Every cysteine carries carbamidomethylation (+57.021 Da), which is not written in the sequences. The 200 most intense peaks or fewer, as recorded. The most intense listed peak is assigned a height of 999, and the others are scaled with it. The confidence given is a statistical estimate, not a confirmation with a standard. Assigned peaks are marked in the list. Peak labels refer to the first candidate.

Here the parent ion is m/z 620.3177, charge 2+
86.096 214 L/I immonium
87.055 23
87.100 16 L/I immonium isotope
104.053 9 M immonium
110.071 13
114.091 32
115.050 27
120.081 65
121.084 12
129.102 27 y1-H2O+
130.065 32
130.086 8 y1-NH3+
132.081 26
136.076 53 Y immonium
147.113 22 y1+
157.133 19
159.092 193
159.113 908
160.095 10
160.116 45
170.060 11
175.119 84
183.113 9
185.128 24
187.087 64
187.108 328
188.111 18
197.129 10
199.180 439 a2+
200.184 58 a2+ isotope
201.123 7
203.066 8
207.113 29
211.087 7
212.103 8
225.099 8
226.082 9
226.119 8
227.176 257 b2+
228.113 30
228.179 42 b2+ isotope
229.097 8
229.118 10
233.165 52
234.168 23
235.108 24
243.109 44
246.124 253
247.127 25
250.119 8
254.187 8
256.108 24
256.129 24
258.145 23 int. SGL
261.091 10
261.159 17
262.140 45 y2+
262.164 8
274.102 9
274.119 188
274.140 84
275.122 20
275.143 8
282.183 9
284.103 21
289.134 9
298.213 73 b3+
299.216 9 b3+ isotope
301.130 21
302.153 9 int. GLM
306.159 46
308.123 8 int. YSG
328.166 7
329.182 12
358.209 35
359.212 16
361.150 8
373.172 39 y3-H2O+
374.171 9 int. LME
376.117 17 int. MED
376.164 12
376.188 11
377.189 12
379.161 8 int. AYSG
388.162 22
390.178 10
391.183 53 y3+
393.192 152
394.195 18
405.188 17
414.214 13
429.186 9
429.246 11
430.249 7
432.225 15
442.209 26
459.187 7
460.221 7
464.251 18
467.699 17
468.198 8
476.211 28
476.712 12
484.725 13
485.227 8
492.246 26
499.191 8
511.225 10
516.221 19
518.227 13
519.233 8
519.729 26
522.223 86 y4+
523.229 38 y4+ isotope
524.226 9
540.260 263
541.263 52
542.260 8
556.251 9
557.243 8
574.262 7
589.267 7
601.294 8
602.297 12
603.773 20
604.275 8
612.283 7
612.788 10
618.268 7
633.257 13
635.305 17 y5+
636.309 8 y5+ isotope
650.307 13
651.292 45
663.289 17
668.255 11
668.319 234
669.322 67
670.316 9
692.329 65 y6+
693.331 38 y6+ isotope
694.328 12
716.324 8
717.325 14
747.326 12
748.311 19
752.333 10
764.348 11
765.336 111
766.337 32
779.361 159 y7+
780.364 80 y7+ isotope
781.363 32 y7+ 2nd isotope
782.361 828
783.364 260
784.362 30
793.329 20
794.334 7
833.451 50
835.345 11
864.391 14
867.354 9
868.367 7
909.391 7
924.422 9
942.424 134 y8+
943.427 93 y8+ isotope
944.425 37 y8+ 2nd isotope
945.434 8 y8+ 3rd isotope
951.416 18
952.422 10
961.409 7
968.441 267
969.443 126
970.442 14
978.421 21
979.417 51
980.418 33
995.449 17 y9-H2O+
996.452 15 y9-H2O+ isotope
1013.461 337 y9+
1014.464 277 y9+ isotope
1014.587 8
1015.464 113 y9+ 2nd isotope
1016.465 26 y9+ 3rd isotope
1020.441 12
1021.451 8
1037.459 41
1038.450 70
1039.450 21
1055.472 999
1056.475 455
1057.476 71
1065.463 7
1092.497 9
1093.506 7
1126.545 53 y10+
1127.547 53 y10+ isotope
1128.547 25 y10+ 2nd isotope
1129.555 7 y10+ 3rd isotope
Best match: ILAYSGLMEDK
Estimated confidence: firm
Molecular formula: C55H90N12O18S | Theoretical neutral mass: 1238.6217 Da | Mass error: -0.7 ppm | Intensity explained: 28% | Bond coverage: 10 of 10 | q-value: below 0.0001 | Observed mass: 1238.621 Da | Order not fixed by the main ion series: none
Probable co-eluting peptide: SVSWNQFSMR [z=2] - 175.119: y1+; 187.108: b2+; 274.140: b3+; 306.159: y2+; 393.192: y3+; 460.221: b4+; 540.260: y4+; 574.262: b5+; 668.319: y5+; 782.361: y6+; 968.441: y7+; 1055.472: y8+

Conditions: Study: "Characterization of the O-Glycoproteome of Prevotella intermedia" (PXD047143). The biological source of the sample is Prevotella intermedia ATCC 25611 = DSM 20706. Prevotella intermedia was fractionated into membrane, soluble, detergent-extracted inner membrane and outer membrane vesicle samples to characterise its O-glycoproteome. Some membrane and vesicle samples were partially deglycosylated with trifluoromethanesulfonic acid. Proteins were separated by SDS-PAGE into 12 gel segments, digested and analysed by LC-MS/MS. Conditions of this sample: strain: ATCC 25611. The protease here was trypsin. The instrument was Orbitrap Fusion Lumos.